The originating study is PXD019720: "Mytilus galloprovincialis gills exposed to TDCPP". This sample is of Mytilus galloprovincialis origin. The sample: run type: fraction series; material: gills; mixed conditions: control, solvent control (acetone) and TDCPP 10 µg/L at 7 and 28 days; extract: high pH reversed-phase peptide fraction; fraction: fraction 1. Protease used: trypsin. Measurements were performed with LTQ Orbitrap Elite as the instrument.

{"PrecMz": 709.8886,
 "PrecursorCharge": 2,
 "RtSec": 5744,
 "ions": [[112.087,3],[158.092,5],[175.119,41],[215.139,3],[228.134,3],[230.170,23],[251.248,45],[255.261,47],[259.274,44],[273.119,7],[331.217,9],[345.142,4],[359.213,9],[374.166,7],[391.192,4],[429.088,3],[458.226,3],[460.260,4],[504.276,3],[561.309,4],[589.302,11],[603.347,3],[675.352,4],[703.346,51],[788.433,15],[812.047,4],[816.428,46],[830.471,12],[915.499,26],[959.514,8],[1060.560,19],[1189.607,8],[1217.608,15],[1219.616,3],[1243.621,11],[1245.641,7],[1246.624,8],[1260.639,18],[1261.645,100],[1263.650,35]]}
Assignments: {"175.12": "y1 +R", "391.19": "y3 +TD", "504.28": "y4 +L", "603.35": "y5 +V", "830.47": "y7 +NL", "959.51": "y8 +E", "1060.56": "y9 +T", "359.21": "b1 +(+229.16)-E", "460.26": "b2 +T", "589.30": "b3 +E", "703.35": "b4 +N", "816.43": "b5 +L", "915.50": "b6 +V", "158.09": "y1-NH3", "273.12": "y2-NH3", "374.17": "y3-NH3", "331.22": "a1", "561.31": "a3", "675.35": "a4", "788.43": "a5", "345.14": "internal TEN", "458.23": "internal TENL", "112.09": "imm(R-NH3)", "230.17": "cleaved tag"}
First choice: (+229.16)-ETENLVLTDR
Confidence: 99%
PTMs: a TMT 6/10/11-plex tag on the N-terminus | Chemical formula: C57[13C]4H104N15[15N]O22 | Calculated monoisotopic mass: 1417.7616 Da | Error: +0.8 ppm | Backbone bonds with an ion: 8 of 9 | Protein: Rootletin (MGAL_10B000947, A0A8B6DRF6) | Position in protein: 5-14 | Protein's organism: Mytilus galloprovincialis